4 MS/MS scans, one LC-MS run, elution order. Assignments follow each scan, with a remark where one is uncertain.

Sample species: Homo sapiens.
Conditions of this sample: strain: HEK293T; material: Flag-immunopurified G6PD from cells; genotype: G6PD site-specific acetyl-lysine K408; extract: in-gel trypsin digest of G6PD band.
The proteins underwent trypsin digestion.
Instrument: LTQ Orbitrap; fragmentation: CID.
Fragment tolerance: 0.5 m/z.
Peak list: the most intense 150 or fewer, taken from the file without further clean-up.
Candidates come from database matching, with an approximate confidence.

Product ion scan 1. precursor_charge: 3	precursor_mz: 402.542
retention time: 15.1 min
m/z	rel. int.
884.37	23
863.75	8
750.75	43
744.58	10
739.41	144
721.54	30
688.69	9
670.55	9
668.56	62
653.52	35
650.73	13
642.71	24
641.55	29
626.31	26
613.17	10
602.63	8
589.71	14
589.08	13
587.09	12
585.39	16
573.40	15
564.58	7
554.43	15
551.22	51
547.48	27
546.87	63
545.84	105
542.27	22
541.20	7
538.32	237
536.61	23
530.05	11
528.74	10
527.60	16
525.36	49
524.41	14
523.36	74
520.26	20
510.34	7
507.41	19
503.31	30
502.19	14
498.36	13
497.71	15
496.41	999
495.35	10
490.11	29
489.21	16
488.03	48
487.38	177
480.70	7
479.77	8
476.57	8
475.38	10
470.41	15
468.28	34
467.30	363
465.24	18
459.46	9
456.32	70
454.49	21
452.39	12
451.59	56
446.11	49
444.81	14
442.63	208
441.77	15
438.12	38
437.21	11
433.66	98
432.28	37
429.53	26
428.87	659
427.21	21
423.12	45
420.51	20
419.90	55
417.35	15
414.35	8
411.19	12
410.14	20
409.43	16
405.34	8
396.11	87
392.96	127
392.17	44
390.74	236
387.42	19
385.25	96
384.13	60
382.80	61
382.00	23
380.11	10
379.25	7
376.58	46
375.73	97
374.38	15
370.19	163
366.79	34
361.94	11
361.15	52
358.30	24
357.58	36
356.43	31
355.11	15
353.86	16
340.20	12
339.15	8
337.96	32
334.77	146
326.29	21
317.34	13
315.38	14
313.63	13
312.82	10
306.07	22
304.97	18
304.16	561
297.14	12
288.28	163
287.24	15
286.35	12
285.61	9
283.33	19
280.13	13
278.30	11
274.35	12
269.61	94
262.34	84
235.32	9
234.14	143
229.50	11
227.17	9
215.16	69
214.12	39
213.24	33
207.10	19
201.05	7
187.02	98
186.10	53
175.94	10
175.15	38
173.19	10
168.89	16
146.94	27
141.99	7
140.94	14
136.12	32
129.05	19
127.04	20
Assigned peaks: 175.15 -> y(1) +R | 304.16 -> y(2) +E | 467.30 -> y(3) +Y | 234.14 -> y(3)++ | 538.32 -> y(4) +A | 269.61 -> y(4)++ | 375.73 -> y(6)++ +PD | 432.28 -> y(7)++ +L | 496.41 -> y(8)++ +K | 545.84 -> y(9)++ +V | 215.16 -> b(2) +N[+0.9840]V | 456.32 -> b(4) +KL | 334.77 -> b(6)++ +PD | 739.41 -> b(7) +A | 370.19 -> b(7)++ | 487.38 -> y(8)-H2O++ | 136.12 -> Imm-Y | 468.28 -> y(3) 13C
Proposed sequence: N[+0.9840]VKLPDAYER
Confidence in the match: very high, 99%
From protein: Glucose-6-phosphate 1-dehydrogenase (G6PD, P11413)

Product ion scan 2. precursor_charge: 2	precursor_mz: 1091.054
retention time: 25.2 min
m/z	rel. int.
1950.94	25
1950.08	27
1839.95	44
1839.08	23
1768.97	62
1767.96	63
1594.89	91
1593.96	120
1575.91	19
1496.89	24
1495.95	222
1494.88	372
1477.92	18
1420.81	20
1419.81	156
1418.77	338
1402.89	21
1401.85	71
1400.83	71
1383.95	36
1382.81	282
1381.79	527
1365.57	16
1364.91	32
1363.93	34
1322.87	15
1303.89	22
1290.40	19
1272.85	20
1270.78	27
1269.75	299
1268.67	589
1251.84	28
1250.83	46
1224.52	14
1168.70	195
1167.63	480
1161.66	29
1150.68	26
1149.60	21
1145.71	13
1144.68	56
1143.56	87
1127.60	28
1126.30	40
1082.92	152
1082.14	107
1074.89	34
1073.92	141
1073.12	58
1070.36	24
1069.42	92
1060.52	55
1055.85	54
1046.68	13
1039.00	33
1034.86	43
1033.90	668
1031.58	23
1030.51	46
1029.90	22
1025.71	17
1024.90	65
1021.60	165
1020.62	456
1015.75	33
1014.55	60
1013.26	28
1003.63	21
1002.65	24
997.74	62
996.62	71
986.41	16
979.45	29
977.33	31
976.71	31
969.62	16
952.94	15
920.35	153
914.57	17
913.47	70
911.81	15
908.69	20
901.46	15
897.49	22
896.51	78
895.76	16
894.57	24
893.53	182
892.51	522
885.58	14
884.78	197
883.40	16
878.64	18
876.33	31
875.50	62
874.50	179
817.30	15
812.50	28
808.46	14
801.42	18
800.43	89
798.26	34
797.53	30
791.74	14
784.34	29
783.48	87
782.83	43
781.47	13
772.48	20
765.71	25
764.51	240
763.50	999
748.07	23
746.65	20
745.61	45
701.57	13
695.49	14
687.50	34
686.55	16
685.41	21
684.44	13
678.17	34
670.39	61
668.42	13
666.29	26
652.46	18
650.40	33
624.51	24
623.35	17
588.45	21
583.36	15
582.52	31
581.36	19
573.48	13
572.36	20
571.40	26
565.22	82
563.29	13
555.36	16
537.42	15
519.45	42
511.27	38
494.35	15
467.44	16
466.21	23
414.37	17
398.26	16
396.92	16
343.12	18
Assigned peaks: 519.45 -> y(5) | 666.29 -> y(6) +F | 763.50 -> y(7) +P | 892.51 -> y(8) +E | 1020.62 -> y(9) +K | 1167.63 -> y(10) +F | 1268.67 -> y(11) +T | 1381.79 -> y(12) +L | 1494.88 -> y(13) +I | 748.07 -> y(13)++ | 1593.96 -> y(14) +V | 797.53 -> y(14)++ | 1767.96 -> y(15) +C[+71.0371] | 884.78 -> y(15)++ | 1839.08 -> y(16) +A | 920.35 -> y(16)++ | 976.71 -> y(17)++ +I | 1033.90 -> y(18)++ +N | 588.45 -> b(5) | 687.50 -> b(6) +V | 800.43 -> b(7) +I | 913.47 -> b(8) +L | 1014.55 -> b(9) +T | 1161.66 -> b(10) +F | 1418.77 -> b(12) +KE | 1950.08 -> b(17) | 874.50 -> y(8)-H2O | 1002.65 -> y(9)-H2O | 1149.60 -> y(10)-H2O | 1150.68 -> y(10)-NH3 | 571.40 -> b(5)-NH3 | 670.39 -> b(6)-NH3 | 783.48 -> b(7)-NH3 | 896.51 -> b(8)-NH3 | 996.62 -> b(9)-H2O | 1143.56 -> b(10)-H2O | 1400.83 -> b(12)-H2O | 772.48 -> a(7) | 1082.14 -> prec-H2O++ | 764.51 -> y(7) 13C | 784.34 -> b(7)-NH3 13C | 801.42 -> b(7) 13C | 893.53 -> y(8) 13C | 897.49 -> b(8)-NH3 13C | 914.57 -> b(8) 13C | 1021.60 -> y(9) 13C | 1168.70 -> y(10) 13C | 1269.75 -> y(11) 13C | 1382.81 -> y(12) 13C | 1419.81 -> b(12) 13C | 1495.95 -> y(13) 13C | 1594.89 -> y(14) 13C | 1768.97 -> y(15) 13C | 1950.94 -> b(17) 13C
Proposed sequence: DNIAC[+71.0371]VILTFKEPFGTEGR
Confidence in the match: high, 90%
From protein: Glucose-6-phosphate 1-dehydrogenase (G6PD, P11413)

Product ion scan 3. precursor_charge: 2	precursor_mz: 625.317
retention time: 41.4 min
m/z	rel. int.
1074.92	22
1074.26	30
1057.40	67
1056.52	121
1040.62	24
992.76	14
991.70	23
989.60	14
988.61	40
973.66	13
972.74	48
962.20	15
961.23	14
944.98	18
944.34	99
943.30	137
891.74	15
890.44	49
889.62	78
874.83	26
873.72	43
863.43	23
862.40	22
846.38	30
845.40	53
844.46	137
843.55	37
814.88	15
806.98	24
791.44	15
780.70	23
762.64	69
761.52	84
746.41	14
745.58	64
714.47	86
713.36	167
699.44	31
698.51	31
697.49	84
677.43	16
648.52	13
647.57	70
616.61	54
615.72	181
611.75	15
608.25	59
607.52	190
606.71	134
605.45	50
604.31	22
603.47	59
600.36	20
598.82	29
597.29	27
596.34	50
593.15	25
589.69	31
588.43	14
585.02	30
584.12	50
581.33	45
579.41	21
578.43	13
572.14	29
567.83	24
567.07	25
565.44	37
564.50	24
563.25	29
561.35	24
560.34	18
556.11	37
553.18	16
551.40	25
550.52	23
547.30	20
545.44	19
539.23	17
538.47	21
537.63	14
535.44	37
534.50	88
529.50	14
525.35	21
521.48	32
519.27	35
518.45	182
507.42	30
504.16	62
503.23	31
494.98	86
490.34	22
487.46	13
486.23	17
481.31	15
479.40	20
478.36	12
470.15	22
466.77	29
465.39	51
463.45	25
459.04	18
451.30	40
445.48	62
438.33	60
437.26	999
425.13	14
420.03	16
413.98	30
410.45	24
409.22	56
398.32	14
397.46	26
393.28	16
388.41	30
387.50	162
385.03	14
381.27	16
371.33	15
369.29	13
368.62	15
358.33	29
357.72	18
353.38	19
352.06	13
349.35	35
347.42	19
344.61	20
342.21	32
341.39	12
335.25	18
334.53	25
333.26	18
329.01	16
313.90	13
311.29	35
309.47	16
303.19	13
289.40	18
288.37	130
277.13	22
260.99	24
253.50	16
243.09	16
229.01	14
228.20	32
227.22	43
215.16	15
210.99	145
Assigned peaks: 288.37 -> y(2) +LR | 387.50 -> y(3) +V | 534.50 -> y(4) +M[+15.9949] | 647.57 -> y(5) +L | 603.47 -> b(5) | 863.43 -> b(7) +LM[+15.9949] | 745.58 -> y(6)-NH3 | 342.21 -> b(3)-H2O | 699.44 -> b(6)-NH3 | 388.41 -> y(3) 13C | 535.44 -> y(4) 13C | 604.31 -> b(5) 13C | 648.52 -> y(5) 13C | 746.41 -> y(6)-NH3 13C
Proposed sequence: EMVQN[+0.9840]LM[+15.9949]VLR
Confidence in the match: high, 90%
Could also be: EMVQ[+0.9840]NLM[+15.9949]VLR (very low, 10%)
From protein: Glucose-6-phosphate 1-dehydrogenase (G6PD, P11413)

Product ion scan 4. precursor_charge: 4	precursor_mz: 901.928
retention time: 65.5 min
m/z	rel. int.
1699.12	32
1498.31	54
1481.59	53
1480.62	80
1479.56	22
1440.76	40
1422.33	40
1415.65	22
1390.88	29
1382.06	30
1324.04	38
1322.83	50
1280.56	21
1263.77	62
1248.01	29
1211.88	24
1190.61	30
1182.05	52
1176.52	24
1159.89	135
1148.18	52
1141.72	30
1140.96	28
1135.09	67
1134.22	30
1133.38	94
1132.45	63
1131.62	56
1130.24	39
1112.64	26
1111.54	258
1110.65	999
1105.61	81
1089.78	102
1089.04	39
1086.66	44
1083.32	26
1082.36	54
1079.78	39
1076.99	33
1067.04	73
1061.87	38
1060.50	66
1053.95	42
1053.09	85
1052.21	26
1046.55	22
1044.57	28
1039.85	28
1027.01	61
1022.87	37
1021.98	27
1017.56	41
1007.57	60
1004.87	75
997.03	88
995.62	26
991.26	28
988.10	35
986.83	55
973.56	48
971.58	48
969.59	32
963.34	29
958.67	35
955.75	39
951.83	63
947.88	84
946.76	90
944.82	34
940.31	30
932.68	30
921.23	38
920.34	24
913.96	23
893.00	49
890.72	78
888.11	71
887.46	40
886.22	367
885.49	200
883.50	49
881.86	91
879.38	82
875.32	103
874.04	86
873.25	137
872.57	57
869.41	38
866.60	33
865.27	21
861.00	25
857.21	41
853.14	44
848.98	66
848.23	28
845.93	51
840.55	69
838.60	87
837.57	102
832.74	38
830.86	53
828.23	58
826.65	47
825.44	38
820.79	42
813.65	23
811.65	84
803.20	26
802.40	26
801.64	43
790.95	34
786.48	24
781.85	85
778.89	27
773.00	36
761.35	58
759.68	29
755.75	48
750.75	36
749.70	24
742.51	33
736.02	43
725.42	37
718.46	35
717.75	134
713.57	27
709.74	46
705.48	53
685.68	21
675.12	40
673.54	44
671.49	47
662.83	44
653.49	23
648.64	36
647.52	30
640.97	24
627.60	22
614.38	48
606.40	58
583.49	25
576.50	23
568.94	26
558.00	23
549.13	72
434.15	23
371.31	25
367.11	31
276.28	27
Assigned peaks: 276.28 -> y(2) +EK | 761.35 -> y(6) | 963.34 -> y(8) +SD | 717.75 -> y(13)++ | 781.85 -> y(14)++ +K | 946.76 -> y(17)++ +AME | 1053.09 -> y(19)++ +LV | 1133.38 -> y(20)++ +C[+57.0215] | 885.49 -> y(23)+++ +QM[+15.9949]L | 725.42 -> b(6) | 1110.65 -> b(29)+++
Proposed sequence: DVMQNHLLQM[+15.9949]LC[+57.0215]LVAMEKPASTNSDDVRDEK isolated at M+1
Confidence in the match: low, 40%
Could also be: DVMQNHLLQ[+0.9840]M[+15.9949]LC[+57.0215]LVAMEKPASTNSDDVRDEK (very low, 25%); DVMQNHLLQM[+15.9949]LC[+57.0215]LVAMEKPASTN[+0.9840]SDDVRDEK (very low, 10%); something else (very low, 25%)